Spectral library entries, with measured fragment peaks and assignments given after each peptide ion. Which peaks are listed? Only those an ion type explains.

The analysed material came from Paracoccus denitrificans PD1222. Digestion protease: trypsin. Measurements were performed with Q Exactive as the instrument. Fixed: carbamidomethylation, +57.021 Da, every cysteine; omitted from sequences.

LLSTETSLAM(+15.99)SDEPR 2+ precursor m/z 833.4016
171.077 ... 20 int. ST-H2O
175.120 ... 11 y1
189.087 ... 10 int. ST
199.181 ... 100 a2
201.124 ... 6 int. LS
227.176 ... 51 b2
231.098 ... 8 int. TE
272.172 ... 78 y2
296.197 ... 7 b3-H2O
300.120 ... 19 int. STE-H2O
314.208 ... 20 b3
318.132 ... 11 int. STE
397.246 ... 7 b4-H2O
401.215 ... 25 y3
431.214 ... 6 int. LSTE
526.293 ... 7 b5-H2O
603.274 ... 26 y5
686.312 ... 9 y6-CH4SO
750.312 ... 33 y6
757.346 ... 42 y7-CH4SO
821.349 ... 64 y7
870.436 ... 18 y8-CH4SO
934.439 ... 37 y8
957.463 ... 26 y9-CH4SO
1021.464 ... 52 y9
1058.517 ... 31 y10-CH4SO
1122.514 ... 59 y10
1251.556 ... 25 y11
1288.612 ... 8 y12-CH4SO
1375.639 ... 29 y13-CH4SO
1439.642 ... 33 y13
P(correct): 99%

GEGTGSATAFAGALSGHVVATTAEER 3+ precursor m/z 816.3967
175.120 ... 58 y1
187.072 ... 78 b2
244.093 ... 31 b3
304.163 ... 34 y2
327.131 ... 29 b4-H2O
471.186 ... 37 b6-H2O
587.267 ... 41 y5-H2O
628.816 ... 18 y12²⁺
706.347 ... 66 y6
749.385 ... 33 y15²⁺
777.378 ... 80 y7
784.907 ... 64 y16²⁺
858.443 ... 59 y17²⁺
876.442 ... 98 y8
893.953 ... 80 y18²⁺
944.483 ... 83 y19²⁺
950.423 ... 100 b11
975.502 ... 55 y9
980.005 ... 44 y20²⁺
1023.508 ... 15 y21²⁺
1052.034 ... 37 y22²⁺
1112.580 ... 32 y10
1169.601 ... 42 y11
1256.620 ... 66 y12
1369.705 ... 35 y13
1497.788 ... 14 y15
1568.799 ... 16 y16
P(correct): 99%

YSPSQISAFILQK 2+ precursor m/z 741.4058
120.081 ... 17 imm. F
129.102 ... 16 y1-H2O
130.086 ... 11 y1-NH3
136.076 ... 49 imm. Y
147.113 ... 28 y1
157.097 ... 31 int. SP-CO
167.082 ... 8 int. SP-H2O
185.092 ... 46 int. SP
201.123 ... 5 int. IS
216.098 ... 15 int. SQ
223.108 ... 49 a2
242.151 ... 14 int. QI
251.103 ... 22 b2
257.162 ... 11 y2-H2O
258.145 ... 22 y2-NH3
275.171 ... 31 y2
295.140 ... 49 int. PSQ-H2O
306.145 ... 13 int. SAF
313.151 ... 74 int. PSQ
388.256 ... 46 y3
400.184 ... 9 int. SPSQ
419.230 ... 18 int. ISAF
426.235 ... 21 int. PSQI
501.341 ... 21 y4
584.303 ... 4 int. PSQISA
607.842 ... 9 y11-NH3²⁺
616.361 ... 35 y11²⁺
648.414 ... 21 y5
659.872 ... 8 y12²⁺
719.445 ... 18 y6
806.476 ... 100 y7
919.561 ... 51 y8
1047.618 ... 24 y9
1117.637 ... 5 y10-NH3
1134.657 ... 39 y10
1231.704 ... 21 y11
P(correct): 99%

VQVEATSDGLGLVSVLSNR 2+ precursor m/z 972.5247
175.119 ... 27 y1
200.140 ... 4 a2
201.123 ... 4 int. LS
211.109 ... 21 b2-NH3
228.135 ... 100 b2
229.119 ... 15 int. VE
289.163 ... 4 y2
300.157 ... 14 int. VEA
327.204 ... 27 b3
357.178 ... 10 int. QVE
376.193 ... 23 y3
428.214 ... 5 int. QVEA
456.244 ... 12 b4
489.281 ... 30 y4
527.282 ... 4 b5
588.344 ... 13 y5
675.380 ... 42 y6
774.447 ... 23 y7
887.531 ... 5 y8
944.554 ... 60 y9
1057.641 ... 6 y10
1114.661 ... 39 y11
1229.685 ... 21 y12
1316.722 ... 40 y13
1356.713 ... 3 b14
1417.769 ... 45 y14
1488.792 ... 31 y15
1600.833 ... 4 y16-NH3
1617.840 ... 25 y16
1716.905 ... 19 y17
P(correct): 99%

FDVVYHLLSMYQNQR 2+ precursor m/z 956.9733
136.076 ... 12 imm. Y
173.129 ... 19 int. LS-CO
175.119 ... 23 y1
199.180 ... 9 int. LL-CO
201.124 ... 20 int. LS
223.155 ... 9 int. HL-CO
227.176 ... 11 int. LL
251.150 ... 21 int. HL
263.103 ... 41 b2
273.134 ... 9 int. YH-CO
296.197 ... 12 int. LLS-H2O
301.130 ... 31 int. YH
314.171 ... 9 int. DVV
314.207 ... 12 int. LLS
362.171 ... 89 b3
400.196 ... 14 y3-NH3
417.221 ... 10 y3
433.246 ... 18 a4
461.239 ... 24 b4
545.280 ... 12 y4
624.299 ... 8 b5
645.324 ... 29 y10²⁺
708.339 ... 22 y5
726.855 ... 12 y11²⁺
733.365 ... 20 a6
761.361 ... 41 b6
825.923 ... 14 y13²⁺
839.383 ... 27 y6
846.452 ... 9 a7
874.446 ... 31 b7
926.415 ... 89 y7
987.533 ... 14 b8
1039.499 ... 100 y8
1152.583 ... 98 y9
1289.643 ... 76 y10
1452.706 ... 44 y11
P(correct): 99%

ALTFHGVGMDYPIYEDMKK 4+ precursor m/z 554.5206
157.134 ... 100 a2
183.150 ... 34 int. PI-CO
185.129 ... 29 b2
195.088 ... 4 int. HG
211.144 ... 14 int. PI
260.144 ... 8 int. MK
275.208 ... 14 y2
294.155 ... 3 int. HGV
304.096 ... 10 int. GMD
386.184 ... 12 int. TFH
406.249 ... 18 y3
407.197 ... 3 y6²⁺
408.141 ... 22 int. YED
443.206 ... 8 int. TFHG
506.242 ... 11 b10-H2O²⁺
512.263 ... 22 y8²⁺
521.277 ... 11 y4
618.280 ... 8 int. PIYED
650.323 ... 20 y5
795.371 ... 3 y6-H2O
813.381 ... 80 y6
926.466 ... 28 y7
1023.519 ... 42 y8
1029.485 ... 14 b10
P(correct): 99%